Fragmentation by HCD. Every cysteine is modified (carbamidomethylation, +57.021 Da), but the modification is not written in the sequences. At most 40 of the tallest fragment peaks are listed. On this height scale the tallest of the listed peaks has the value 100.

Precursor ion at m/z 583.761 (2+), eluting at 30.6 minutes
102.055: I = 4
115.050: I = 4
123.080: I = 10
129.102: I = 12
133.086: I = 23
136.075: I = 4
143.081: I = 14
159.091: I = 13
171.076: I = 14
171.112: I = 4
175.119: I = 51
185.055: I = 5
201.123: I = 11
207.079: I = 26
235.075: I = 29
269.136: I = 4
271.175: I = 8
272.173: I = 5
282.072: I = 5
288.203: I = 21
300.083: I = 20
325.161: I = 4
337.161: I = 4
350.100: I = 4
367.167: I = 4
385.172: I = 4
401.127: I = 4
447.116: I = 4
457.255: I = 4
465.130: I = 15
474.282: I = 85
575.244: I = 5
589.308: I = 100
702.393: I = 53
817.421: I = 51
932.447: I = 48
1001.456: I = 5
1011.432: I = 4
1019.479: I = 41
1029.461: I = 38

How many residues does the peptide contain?
The peptide is 9 residues long.

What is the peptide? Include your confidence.
- M[+15.9949]SDDIDWLR, probability 0.99

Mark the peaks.
159.091 (imm. W); 171.076 (b2-CH4SO+); 175.119 (y1+); 207.079 (a2+); 235.075 (b2+); 271.175 (y2-NH3+); 288.203 (y2+); 350.100 (b3+); 401.127 (b4-CH4SO+); 447.116 (b4-H2O+); 457.255 (y3-NH3+); 465.130 (b4+); 474.282 (y3+); 575.244 (precursor-NH3++); 589.308 (y4+); 702.393 (y5+); 817.421 (y6+); 932.447 (y7+); 1019.479 (y8+)

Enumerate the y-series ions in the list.
y1, y2, y3, y4, y5, y6, y7 and y8.

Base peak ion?
m/z: 589.308 | Ion: y4+ | Description: the last 4 residues (DWLR), charge 1+

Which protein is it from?
A-kinase anchor protein 4 (AKAP4, Q5JQC9), residues 10 to 18.